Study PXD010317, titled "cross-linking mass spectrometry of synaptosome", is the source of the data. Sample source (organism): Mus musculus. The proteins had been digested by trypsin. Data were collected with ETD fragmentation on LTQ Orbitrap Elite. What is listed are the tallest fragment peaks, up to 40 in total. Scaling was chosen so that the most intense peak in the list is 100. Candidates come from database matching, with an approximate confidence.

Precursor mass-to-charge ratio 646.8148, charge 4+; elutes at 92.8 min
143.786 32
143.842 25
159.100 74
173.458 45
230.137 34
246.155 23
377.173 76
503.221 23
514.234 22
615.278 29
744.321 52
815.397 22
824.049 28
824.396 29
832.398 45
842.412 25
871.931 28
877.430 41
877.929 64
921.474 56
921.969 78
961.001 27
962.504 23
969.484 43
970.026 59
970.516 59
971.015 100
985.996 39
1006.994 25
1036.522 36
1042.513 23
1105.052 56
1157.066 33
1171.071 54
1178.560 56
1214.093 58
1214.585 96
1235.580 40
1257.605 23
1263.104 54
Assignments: y2 246.16 | z1 159.10 | z2 230.14 | z3 377.17 | z4 514.23 | z5 615.28 | z6 744.32 | z15 2+ 877.43 | c7 832.40 | c14 2+ 815.40 | c15 2+ 871.93 | c16 2+ 921.47 | c17 2+ 986.00 | c18 2+ 1036.52 | c19 2+ 1105.05 | c20 2+ 1178.56 | c21 2+ 1214.09 | z15 2+ isotope 877.93 | c16 2+ isotope 921.97 | c21 2+ isotope 1214.59
Top hit: VESLEQEAANERQQLVETHM[Oxidation]AR
Conf.: 90%
Modified residues: oxidation on M20; Calculated monoisotopic mass: 2583.2347 Da; Precursor mass error: -1.8 ppm; Intensity explained: 56%; Bond coverage: 9 of 21; Protein: Amyloid-beta precursor protein (App, P12023); Location: 439-460; Measured neutral mass: 2583.230 Da; Order taken from the database: V1-E7, A8-Q14